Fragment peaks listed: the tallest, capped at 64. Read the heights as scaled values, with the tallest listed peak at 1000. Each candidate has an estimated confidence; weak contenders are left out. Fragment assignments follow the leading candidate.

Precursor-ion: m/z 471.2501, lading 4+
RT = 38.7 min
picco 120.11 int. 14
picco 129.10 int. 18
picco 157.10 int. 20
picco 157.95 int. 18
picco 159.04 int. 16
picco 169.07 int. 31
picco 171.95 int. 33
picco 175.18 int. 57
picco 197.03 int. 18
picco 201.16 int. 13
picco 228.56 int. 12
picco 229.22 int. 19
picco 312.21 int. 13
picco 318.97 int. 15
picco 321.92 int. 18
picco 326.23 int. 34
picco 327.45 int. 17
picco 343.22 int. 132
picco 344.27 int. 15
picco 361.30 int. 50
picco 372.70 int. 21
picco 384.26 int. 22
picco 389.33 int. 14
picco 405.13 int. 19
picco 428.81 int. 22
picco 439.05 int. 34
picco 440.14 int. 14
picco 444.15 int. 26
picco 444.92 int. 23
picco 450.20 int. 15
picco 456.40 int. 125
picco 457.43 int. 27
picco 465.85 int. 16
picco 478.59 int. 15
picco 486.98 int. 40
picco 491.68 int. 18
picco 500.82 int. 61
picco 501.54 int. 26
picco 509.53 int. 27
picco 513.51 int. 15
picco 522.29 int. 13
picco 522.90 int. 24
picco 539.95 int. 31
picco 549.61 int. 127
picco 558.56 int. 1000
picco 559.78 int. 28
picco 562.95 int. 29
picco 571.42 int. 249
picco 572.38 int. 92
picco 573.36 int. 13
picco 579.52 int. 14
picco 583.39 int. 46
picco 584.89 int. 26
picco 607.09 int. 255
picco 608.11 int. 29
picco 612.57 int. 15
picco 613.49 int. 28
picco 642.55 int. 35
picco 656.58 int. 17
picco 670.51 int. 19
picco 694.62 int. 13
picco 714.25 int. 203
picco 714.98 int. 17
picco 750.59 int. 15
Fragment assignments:
* 175.18 = y1 +R
* 343.22 = y3 +PA
* 456.40 = y4 +L
* 571.42 = y5 +D
* 613.49 = y11++
* 500.82 = b9++
* 558.56 = b10++ +D
* 607.09 = b11++ +P
* 714.25 = b13++ +VD
* 326.23 = y3-NH3
* 457.43 = y4 M+1
* 572.38 = y5 M+1
Top candidate: RASGERETLDPVDLPAR, firm
Modifications: none; Theoretical neutral mass: 1880.9704 Da; Intensity explained: 65%; Cleavages seen: 8 of 16; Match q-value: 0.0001; Species: Methylorubrum extorquens; Precursor neutral mass: 1880.971 Da; Order not shown by the fragments: R1-R6, E7-L9, P15-A16

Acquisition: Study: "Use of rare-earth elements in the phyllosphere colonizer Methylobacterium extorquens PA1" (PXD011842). Taxon: Methylorubrum extorquens PA1. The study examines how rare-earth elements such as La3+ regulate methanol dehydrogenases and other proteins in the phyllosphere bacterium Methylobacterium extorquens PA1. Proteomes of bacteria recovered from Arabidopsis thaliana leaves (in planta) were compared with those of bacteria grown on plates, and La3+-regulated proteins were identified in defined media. Sample details: strain: PA1; material: bacterial cells. Protease for the digest: trypsin. The instrument in this experiment was Orbitrap Fusion; ions were fragmented by HCD. Low-resolution MS/MS; allow 0.5 m/z on fragment masses.